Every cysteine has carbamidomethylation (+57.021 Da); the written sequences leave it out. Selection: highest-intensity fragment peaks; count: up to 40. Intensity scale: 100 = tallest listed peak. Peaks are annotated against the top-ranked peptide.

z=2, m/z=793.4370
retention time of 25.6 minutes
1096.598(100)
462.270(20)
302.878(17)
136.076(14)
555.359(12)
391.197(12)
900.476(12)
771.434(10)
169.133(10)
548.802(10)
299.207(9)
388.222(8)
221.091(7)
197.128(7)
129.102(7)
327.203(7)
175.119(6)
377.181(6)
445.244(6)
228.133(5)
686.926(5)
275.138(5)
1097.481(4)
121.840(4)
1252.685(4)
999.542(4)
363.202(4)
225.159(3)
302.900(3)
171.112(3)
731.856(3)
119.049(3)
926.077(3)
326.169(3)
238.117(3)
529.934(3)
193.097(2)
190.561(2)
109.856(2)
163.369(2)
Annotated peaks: {"1096.598": "y10", "136.076": "immonium Y", "555.359": "y5", "391.197": "b4", "900.476": "y8", "771.434": "y7", "169.133": "internal VP-CO", "548.802": "y10++", "221.091": "b2", "197.128": "internal VP", "327.203": "internal GLGV", "175.119": "y1", "228.133": "internal GLG", "1252.685": "y12", "999.542": "y9", "363.202": "a4", "171.112": "internal GL", "326.169": "internal PVE", "193.097": "a2"}
Potential peptides:
  YGLGVPVESEPIVAR, very strong, 99%
Modified residues: none
Theoretical neutral mass: 1584.8512 Da
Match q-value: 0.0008
Source protein: Titin (Ttn, A2ASS6)
Neutral mass: 1584.859 Da
Residues whose order the peaks leave open: Y1-G2, S9-E10, P11-A14

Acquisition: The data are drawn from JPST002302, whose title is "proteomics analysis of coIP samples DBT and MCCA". The origin of the sample is Mus musculus. Recorded for this sample: treatment: IgG control pull-down. The peptides result from digestion with trypsin. Data were collected with HCD fragmentation on Q Exactive.